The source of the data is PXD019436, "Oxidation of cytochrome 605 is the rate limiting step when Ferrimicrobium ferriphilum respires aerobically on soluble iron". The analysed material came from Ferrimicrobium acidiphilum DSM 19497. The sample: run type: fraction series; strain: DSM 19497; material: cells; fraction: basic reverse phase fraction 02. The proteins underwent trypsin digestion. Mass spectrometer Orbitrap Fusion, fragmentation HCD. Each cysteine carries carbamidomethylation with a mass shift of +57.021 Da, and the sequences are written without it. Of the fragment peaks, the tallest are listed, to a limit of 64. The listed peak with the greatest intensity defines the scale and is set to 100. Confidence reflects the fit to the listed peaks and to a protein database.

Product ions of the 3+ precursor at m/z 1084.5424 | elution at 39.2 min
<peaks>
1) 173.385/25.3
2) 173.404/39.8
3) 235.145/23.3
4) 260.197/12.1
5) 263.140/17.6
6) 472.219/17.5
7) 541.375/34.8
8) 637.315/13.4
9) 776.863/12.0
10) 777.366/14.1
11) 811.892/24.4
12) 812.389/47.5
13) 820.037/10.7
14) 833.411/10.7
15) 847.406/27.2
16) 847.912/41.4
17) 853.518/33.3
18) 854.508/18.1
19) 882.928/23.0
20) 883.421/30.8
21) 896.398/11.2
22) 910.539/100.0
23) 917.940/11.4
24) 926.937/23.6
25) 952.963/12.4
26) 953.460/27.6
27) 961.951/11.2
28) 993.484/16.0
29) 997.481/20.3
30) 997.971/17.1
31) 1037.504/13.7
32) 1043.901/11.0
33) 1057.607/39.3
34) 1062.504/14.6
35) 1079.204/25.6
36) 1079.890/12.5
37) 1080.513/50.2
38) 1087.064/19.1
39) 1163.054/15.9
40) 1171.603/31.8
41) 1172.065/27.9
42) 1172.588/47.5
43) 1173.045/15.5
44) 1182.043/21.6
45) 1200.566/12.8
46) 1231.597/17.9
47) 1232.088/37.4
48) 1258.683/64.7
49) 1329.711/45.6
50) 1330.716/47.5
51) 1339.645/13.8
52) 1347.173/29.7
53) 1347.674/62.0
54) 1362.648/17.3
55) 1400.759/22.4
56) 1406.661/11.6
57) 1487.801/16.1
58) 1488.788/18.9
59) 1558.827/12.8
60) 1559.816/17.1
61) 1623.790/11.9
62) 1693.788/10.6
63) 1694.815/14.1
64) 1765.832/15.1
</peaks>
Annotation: 260.197 is y2 +LK; 541.375 is y5 +PAL; 853.518 is y8 +PTN; 910.539 is y9 +G; 1057.607 is y10 +F; 1258.683 is y12 +SN; 1329.711 is y13 +A; 1400.759 is y14 +A; 1487.801 is y15 +S; 1558.827 is y16 +A; 637.315 is b5; 993.484 is b9; 1080.513 is b10 +S; 811.892 is b15^2; 1693.788 is b16 +A; 847.406 is b16^2; 882.928 is b17^2 +A; 961.951 is b19^2 +SA; 997.481 is b20^2 +A; 1171.603 is y24-18^2; 1172.065 is y24-17^2; 1062.504 is b10-18; 917.940 is b18-17^2; 952.963 is b19-18^2; 953.460 is b19-17^2; 1163.054 is b23-17^2; 472.219 is int(PPYN); 812.389 is b15^2 isotope; 847.912 is b16^2 isotope; 883.421 is b17^2 isotope; 1330.716 is y13 isotope
Possible peptides:
* FFEGRPSATSPPYNAAASAASNFGPTNPALLK | 0.90
Mods: none
Chemical formula: C147H219N39O45
Precursor mass error: +0.2 ppm
Share of listed intensity explained: 57%
Cleavages seen: 14 of 31
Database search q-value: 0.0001
Protein match: Potassium-transporting ATPase KdpC subunit (kdpC1, A0A0D8FU99)
Observed mass: 3250.605 Da
Residues whose order the peaks leave open: F1-R5, P6-T9, P11-A15, S21-N22, P25-N27, P28-L30, L31-K32